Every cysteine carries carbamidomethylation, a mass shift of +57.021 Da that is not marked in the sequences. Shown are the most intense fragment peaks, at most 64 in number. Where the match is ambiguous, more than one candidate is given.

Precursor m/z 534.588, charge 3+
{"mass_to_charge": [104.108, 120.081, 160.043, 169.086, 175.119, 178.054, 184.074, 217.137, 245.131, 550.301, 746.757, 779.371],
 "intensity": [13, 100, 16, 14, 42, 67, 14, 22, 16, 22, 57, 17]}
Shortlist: {"MIMNSFVNDVFER": "high"}
PTMs: none
Monoisotopic mass: 1600.7378 Da
Neutral mass: 1600.742 Da
Marked peaks:
m/z 175.119: y1
m/z 550.301: y4
m/z 779.371: y6
m/z 245.131: b2
m/z 217.137: a2
m/z 120.081: immonium F

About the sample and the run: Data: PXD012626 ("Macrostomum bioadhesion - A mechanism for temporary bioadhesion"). Taxonomy: Macrostomum lignano. The sample: strain: DV1; material: tail tissue; extract: deglycosylated. The proteins had been digested by trypsin. The instrument in this experiment was Q Exactive; ions were fragmented by HCD.